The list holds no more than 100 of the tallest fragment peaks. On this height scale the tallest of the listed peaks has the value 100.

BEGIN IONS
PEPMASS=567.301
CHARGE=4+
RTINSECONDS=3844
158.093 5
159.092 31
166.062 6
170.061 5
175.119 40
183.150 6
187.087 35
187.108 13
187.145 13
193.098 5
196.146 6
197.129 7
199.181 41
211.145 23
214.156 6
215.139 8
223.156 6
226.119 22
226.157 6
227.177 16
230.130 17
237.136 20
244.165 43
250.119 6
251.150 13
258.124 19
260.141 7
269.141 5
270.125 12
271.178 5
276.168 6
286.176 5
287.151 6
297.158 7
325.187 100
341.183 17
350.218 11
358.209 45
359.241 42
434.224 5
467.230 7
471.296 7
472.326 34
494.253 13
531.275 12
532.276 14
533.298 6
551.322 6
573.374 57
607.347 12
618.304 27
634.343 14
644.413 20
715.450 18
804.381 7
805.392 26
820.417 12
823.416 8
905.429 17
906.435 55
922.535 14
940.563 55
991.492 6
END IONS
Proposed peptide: AWVHLTDC(cam)QSKPQAATLALR
How sure: firm
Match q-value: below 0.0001
Residues whose order the peaks leave open: A1-W2, V3-H4, L5-D7, C8-K11, P12-Q13, A18-L19
Fragment ions: 175.119 y1; 359.241 y3; 472.326 y4; 573.374 y5; 644.413 y6; 715.450 y7; 940.563 y9; 258.124 b2; 494.253 b4; 823.416 b7; 158.093 y1-NH3; 271.178 y2-NH3; 230.130 a2; 286.176 ATL internal; 297.158 PQA internal; 350.218 VHL internal; 467.230 HLTD internal; 159.092 imm. W

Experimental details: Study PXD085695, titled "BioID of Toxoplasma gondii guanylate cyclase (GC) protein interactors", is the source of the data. Sample: Toxoplasma gondii RH. Sample details: strain: RH; material: tachyzoites (purified from human foreskin fibroblasts); treatment: biotin 160 µM; time: 18 h; medium: D10 medium on human foreskin fibroblasts; extract: streptavidin pull-down of biotinylated proteins, on-bead trypsin digest. Proteolysis: trypsin. Instrument = Q Exactive.